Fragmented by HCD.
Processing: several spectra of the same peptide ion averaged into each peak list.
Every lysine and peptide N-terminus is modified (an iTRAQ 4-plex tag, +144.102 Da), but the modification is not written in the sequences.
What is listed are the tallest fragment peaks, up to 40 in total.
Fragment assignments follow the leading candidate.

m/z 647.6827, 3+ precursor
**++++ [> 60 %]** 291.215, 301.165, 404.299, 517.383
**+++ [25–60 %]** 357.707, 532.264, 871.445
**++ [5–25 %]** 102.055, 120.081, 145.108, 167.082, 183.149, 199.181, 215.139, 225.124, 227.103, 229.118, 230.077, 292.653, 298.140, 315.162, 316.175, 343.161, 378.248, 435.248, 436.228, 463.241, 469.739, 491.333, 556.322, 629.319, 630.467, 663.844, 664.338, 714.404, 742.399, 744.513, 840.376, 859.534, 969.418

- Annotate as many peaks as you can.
  y1 +K (291.215), y2 +L (404.299), y3 +L (517.383), y4 +L (630.467), y5 +N (744.513), y6 +D (859.534), b2 +GN (316.175), b3 +F (463.241), b6 +S[Phospho]PI (840.376), b7 +E (969.418), b4-H3PO4 (532.264), b5-H3PO4 (629.319), b6-H3PO4 (742.399), b7-H3PO4 (871.445), a3 (435.248), int. LD (229.118), int. DN (230.077), int. LDN (343.161), immonium E (102.055), immonium F (120.081), whole tag (145.108)

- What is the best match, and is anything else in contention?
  {"GNFS[Phospho]PIELDNLLLK": 0.99}